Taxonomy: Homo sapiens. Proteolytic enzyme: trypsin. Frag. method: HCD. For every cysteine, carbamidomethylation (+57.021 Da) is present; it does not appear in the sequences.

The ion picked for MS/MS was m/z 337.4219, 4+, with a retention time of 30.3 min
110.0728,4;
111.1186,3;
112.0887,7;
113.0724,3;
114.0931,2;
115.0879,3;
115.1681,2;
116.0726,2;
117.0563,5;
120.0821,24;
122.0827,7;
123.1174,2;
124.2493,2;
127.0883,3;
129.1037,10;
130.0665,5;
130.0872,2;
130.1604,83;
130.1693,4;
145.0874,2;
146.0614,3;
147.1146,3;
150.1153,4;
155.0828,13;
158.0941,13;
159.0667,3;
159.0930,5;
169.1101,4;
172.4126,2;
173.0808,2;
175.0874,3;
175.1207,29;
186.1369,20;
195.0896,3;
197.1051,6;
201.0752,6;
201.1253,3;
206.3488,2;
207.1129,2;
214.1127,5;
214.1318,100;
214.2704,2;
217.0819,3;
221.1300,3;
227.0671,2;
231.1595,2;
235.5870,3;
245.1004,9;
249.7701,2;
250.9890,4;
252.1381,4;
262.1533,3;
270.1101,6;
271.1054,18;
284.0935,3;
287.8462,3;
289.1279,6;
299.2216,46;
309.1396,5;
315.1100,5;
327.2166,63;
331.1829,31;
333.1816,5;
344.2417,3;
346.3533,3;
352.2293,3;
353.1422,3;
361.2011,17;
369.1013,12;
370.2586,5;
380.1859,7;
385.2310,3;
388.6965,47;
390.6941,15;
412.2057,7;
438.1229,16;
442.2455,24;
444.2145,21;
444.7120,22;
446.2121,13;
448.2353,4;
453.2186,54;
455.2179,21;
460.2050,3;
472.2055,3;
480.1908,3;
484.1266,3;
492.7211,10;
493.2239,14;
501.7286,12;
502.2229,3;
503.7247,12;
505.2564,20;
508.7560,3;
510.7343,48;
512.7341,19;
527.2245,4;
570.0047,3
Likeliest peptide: RGLDEDRGSWR
P(correct): 99%
Formula: C55H87N21O19
Precursor mass error: +7.2 ppm
Cleavages seen: 9 of 10
Protein: Eukaryotic translation initiation factor 3 subunit A (EIF3A, Q14152)
Taxon: Homo sapiens
Marked peaks: {"imm(R-NH3)": 112.0887, "y1-NH3": 158.0941, "imm(W)": 159.0930, "y1": 175.1207, "a2": 186.1369, "b2-NH3": 197.1051, "b2": 214.1318, "a3": 299.2216, "b3": 327.2166, "y5^2": 331.1829, "y2": 361.2011, "y6-NH3^2": 380.1859, "y6^2": 388.6965, "b4": 442.2455, "y7-H2O^2": 444.2145, "y7-H2O^2 13C": 444.7120, "y3": 448.2353, "y7^2": 453.2186, "y8-H2O^2": 501.7286, "y8-NH3^2": 502.2229, "y4": 505.2564, "y8^2": 510.7343}